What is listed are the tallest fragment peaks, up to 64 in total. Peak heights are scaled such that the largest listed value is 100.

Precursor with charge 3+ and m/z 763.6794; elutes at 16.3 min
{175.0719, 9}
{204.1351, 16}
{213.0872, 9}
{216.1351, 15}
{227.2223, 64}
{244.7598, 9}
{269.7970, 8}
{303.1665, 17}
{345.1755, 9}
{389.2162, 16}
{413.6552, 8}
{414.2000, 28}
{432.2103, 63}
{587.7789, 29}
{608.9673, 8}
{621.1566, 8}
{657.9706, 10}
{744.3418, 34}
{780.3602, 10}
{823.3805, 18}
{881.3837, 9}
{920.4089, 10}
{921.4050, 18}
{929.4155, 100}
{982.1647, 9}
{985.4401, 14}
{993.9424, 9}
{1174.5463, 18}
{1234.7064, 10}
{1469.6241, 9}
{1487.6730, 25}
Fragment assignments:
ion	m/z
b2	175.0719
y2	204.1351
int PD	213.0872
int SK	216.1351
b3	303.1665
int SKE	345.1755
y4	389.2162
b4-H2O	414.2000
b4	432.2103
y11^2	587.7789
y14^2	744.3418
y16^2	823.3805
y18-H2O^2	920.4089
y18^2	929.4155
y19^2	993.9424
y11	1174.5463
y14	1487.6730
Top candidate: SSKEPDSAPTDSRPNSEDGQGK, probability 90%
Modifications: none
Chemical formula: C90H145N29O41
Calculated monoisotopic mass: 2288.0153 Da
Intensity explained: 69%
Backbone bonds with an ion: 8 of 21
Protein match: ADP-ribose glycohydrolase MACROD2 isoform X1 (macrod2, A0A8M6Z9J2)
Protein positions: 438-459
Precursor neutral mass: 2288.016 Da
Residues whose order the peaks leave open: P5-D6, S7-A8, P9-D11, S12-D18, G19-Q20, G21-K22

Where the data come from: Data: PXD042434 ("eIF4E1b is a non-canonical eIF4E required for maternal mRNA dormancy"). The sample was sourced from Danio rerio. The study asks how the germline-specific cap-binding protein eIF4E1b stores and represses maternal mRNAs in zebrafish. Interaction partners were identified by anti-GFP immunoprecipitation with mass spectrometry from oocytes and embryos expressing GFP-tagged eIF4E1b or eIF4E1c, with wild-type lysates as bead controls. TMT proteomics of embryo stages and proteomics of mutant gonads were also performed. Protein digestion was performed with trypsin. The peptide ions were fragmented by HCD.